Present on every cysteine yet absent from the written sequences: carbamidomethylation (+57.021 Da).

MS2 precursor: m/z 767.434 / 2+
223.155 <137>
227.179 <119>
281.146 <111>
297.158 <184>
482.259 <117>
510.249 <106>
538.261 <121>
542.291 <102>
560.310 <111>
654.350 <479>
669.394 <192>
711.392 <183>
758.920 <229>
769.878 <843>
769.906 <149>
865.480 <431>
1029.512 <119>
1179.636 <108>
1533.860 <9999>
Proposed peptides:
#1 LIQEGKPEHLLEK: 85%
Mods: none | Share of listed intensity explained: 83% | From protein: Elongation factor Ts (tsf, B2UPX5) | Location: 223-235 | Specificity: one end was not made by the enzyme
Fragment annotation: 227.179 -> b2+, 654.350 -> y11++, 669.394 -> b6+, 758.920 -> parent-NH3++, 865.480 -> y7+, 1179.636 -> y10+, 1533.860 -> parent+

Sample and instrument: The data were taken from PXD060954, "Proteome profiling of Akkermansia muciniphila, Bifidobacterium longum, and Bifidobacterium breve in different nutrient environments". The material is from Akkermansia muciniphila ATCC BAA-835. Conditions of this sample: strain: ATCC BAA-835; treatment: monoculture; medium: BHI base medium; material: cell pellet; time: 24 h. Protein cleavage by trypsin. Analysis was carried out on timsTOF Pro.